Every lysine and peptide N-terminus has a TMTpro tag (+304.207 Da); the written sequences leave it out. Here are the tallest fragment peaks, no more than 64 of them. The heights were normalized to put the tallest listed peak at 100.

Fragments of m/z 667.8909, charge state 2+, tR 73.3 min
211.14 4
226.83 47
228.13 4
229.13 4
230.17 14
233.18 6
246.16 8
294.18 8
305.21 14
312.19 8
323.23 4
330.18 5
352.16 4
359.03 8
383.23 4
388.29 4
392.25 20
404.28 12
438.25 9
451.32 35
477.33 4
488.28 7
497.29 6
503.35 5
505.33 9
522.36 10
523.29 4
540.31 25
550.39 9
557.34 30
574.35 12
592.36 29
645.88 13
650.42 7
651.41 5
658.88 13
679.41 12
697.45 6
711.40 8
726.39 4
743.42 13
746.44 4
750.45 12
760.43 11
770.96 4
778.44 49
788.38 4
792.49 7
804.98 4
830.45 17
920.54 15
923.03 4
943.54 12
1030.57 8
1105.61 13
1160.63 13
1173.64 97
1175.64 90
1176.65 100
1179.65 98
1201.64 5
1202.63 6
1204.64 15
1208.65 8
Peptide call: SISWPLTAR, firm, 99%
Modifications: only the fixed ones
Matched intensity: 30%
Cleavages seen: 5 of 8
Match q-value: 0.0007
Protein match: DUF58 domain-containing protein (Bd2796, Q6MJI1)
Location: 55-63
Measured neutral mass: 1333.767 Da
Order not shown by the fragments: P5-T7, A8-R9
Annotation:
211.14 4 n/a
226.83 47 n/a
228.13 4 n/a
229.13 4 y2-NH3
230.17 14 n/a
233.18 6 n/a
246.16 8 y2
294.18 8 internal PLT-H2O
305.21 14 intact tag
312.19 8 internal PLT
323.23 4 n/a
330.18 5 y3-NH3
352.16 4 n/a
359.03 8 n/a
383.23 4 internal PLTA
388.29 4 n/a
392.25 20 b1
404.28 12 n/a
438.25 9 n/a
451.32 35 n/a
477.33 4 a2
488.28 7 n/a
497.29 6 n/a
503.35 5 n/a
505.33 9 b2
522.36 10 n/a
523.29 4 n/a
540.31 25 y5-NH3
550.39 9 n/a
557.34 30 y5
574.35 12 b3-H2O
592.36 29 b3
645.88 13 n/a
650.42 7 n/a
651.41 5 n/a
658.88 13 p-H2O²⁺
679.41 12 n/a
697.45 6 n/a
711.40 8 n/a
726.39 4 y6-NH3
743.42 13 y6
746.44 4 n/a
750.45 12 a4
760.43 11 b4-H2O
770.96 4 n/a
778.44 49 b4
788.38 4 n/a
792.49 7 n/a
804.98 4 n/a
830.45 17 y7
920.54 15 n/a
923.03 4 n/a
943.54 12 y8
1030.57 8 n/a
1105.61 13 n/a
1160.63 13 n/a
1173.64 97 n/a
1175.64 90 n/a
1176.65 100 n/a
1179.65 98 n/a
1201.64 5 n/a
1202.63 6 n/a
1204.64 15 n/a
1208.65 8 n/a

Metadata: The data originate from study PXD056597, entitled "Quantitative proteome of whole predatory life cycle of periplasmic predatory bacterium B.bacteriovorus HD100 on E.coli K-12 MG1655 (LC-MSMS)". This sample is of Bdellovibrio bacteriovorus HD100 origin. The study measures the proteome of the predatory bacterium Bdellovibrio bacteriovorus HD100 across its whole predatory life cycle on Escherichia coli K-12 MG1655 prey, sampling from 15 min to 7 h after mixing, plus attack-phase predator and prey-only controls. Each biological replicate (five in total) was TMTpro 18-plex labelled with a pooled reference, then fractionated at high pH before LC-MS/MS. Recorded for this sample: strain: HD100 and K-12 MG1655; material: cell pellet; genotype: wild type; medium: Ca/HEPES buffer. The digestion used trypsin. Measurements were performed with Orbitrap Fusion Lumos as the instrument.